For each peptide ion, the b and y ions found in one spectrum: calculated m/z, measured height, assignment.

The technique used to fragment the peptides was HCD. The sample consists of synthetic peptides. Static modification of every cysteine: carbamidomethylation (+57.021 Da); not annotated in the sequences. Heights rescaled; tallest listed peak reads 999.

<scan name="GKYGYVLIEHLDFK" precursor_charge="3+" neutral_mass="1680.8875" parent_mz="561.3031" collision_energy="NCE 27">
<peak_mz>136.074 147.113 186.124 294.181 330.179 334.674 349.187 391.216 394.701 406.208 409.208 451.243 507.785 522.292 557.319 569.272 580.809 637.351 638.850 659.351 667.361 668.340 694.864 748.893 768.398 781.424 788.394 894.508 901.478 1014.562 1023.551 1113.630 1276.694 1333.715</peak_mz>
<intensity>185 152 627 999 64 13 165 34 38 41 103 62 86 97 101 71 73 31 77 232 340 289 643 732 40 204 328 55 291 241 34 66 13 13</intensity>
<label>"Y immonium" "y1+" "b2+" "y2+" "y5++" "b6++" "b3+" "b7++" "y6++" "b4+" "y3+" "y7++" "y8++" "y4+" "y9++" "b5+" "b10++" "b11++" "y10++" "y5+" "y11++" "b6+" "b12++" "y12++" "b13++" "b7+" "y6+" "b8+" "y7+" "y8+" "b9+" "y9+" "y10+" "y11+"</label>
</scan>

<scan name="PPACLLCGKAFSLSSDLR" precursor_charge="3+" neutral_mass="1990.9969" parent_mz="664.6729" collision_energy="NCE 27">
<peak_mz>175.119 195.113 266.150 288.203 490.262 499.252 534.770 539.265 562.309 577.294 590.820 608.304 651.820 652.349 670.835 690.378 708.362 727.377 751.878 777.410 783.919 812.379 852.908 863.934 869.401 899.453 924.479 947.979 995.516 997.496 1068.533 1123.611 1180.632 1215.601 1340.663 1453.747</peak_mz>
<intensity>50 29 28 933 68 40 462 70 28 258 20 186 26 225 59 213 95 41 23 528 44 177 999 76 158 157 442 404 362 132 33 21 30 24 24 16</intensity>
<label>"y1+" "b2+" "b3+" "y2+" "y4+" "b9++" "b10++" "b5+" "y10++" "y5+" "y11++" "b11++" "b12++" "b6+" "y12++" "y6+" "b13++" "y13++" "b14++" "y7+" "y14++" "b7+" "b16++" "y15++" "b8+" "y16++" "y8+" "y17++" "y9+" "b9+" "b10+" "y10+" "y11+" "b11+" "y12+" "y13+"</label>
</scan>

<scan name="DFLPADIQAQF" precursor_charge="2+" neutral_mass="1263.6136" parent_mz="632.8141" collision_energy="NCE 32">
<peak_mz>166.086 263.103 294.145 365.182 376.187 493.241 659.304 889.441</peak_mz>
<intensity>624 999 105 47 125 71 62 323</intensity>
<label>"y1+" "b2+" "y2+" "y3+" "b3+" "y4+" "b6+" "y8+"</label>
</scan>

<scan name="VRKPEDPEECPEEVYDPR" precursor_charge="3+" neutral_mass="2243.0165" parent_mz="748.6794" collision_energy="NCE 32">
<peak_mz>175.119 256.177 272.172 305.687 363.201 384.272 387.199 411.727 476.248 502.738 540.770 550.262 582.753 610.367 620.785 649.330 669.311 725.394 733.833 760.322 778.373 798.354 822.447 847.888 907.416 929.420 951.489 986.933 1004.468 1080.532 1164.499 1240.563 1293.542 1466.658 1595.701</peak_mz>
<intensity>47 23 999 2 18 25 5 11 51 18 57 22 6 26 74 29 9 258 30 9 40 57 6 20 29 6 37 39 159 66 27 39 12 5 2</intensity>
<label>"y1+" "b2+" "y2+" "b5++" "b6++" "b3+" "y3+" "b7++" "b8++" "y8++" "b9++" "y4+" "y9++" "b5+" "b10++" "y5+" "b11++" "b6+" "b12++" "y12++" "y6+" "b13++" "b7+" "b14++" "y7+" "b15++" "b8+" "b16++" "y8+" "b9+" "y9+" "b10+" "y10+" "b12+" "b13+"</label>
</scan>

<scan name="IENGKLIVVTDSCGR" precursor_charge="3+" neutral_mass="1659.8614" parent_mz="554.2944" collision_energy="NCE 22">
<peak_mz>243.134 297.619 348.142 384.734 392.171 397.677 434.269 447.211 479.203 483.803 534.327 542.293 594.230 655.377 695.278 709.875 768.461 774.396 794.346 867.530 893.415 966.598</peak_mz>
<intensity>347 48 257 58 68 239 289 49 325 228 230 216 531 66 999 804 328 242 435 725 67 256</intensity>
<label>"b2+" "y5++" "y6++" "b7++" "y3+" "y7++" "b8++" "y8++" "y4+" "b9++" "b10++" "b5+" "y5+" "b6+" "y6+" "y13++" "b7+" "y14++" "y7+" "b8+" "y8+" "b9+"</label>
</scan>

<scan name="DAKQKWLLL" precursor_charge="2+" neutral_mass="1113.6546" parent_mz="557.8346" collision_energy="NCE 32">
<peak_mz>132.102 187.071 245.186 315.166 358.270 379.203 435.745 443.225 464.803 492.287 500.321 544.349 571.320 672.444 757.399 800.503 870.483 928.598 983.567</peak_mz>
<intensity>307 259 999 132 42 209 426 359 323 714 239 49 287 202 351 266 751 155 166</intensity>
<label>"y1+" "b2+" "y2+" "b3+" "y3+" "b6++" "b7++" "b4+" "y7++" "b8++" "y8++" "y4+" "b5+" "y5+" "b6+" "y6+" "b7+" "y7+" "b8+"</label>
</scan>

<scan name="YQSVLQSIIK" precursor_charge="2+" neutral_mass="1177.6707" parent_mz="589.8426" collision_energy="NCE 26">
<peak_mz>147.113 260.197 292.129 373.281 379.161 460.313 478.230 508.311 588.372 701.456 719.372 800.524 806.404 887.556 919.488 1015.615</peak_mz>
<intensity>73 89 504 20 76 75 9 39 91 207 15 119 8 999 10 32</intensity>
<label>"y1+" "y2+" "b2+" "y3+" "b3+" "y4+" "b4+" "y9++" "y5+" "y6+" "b6+" "y7+" "b7+" "y8+" "b8+" "y9+"</label>
</scan>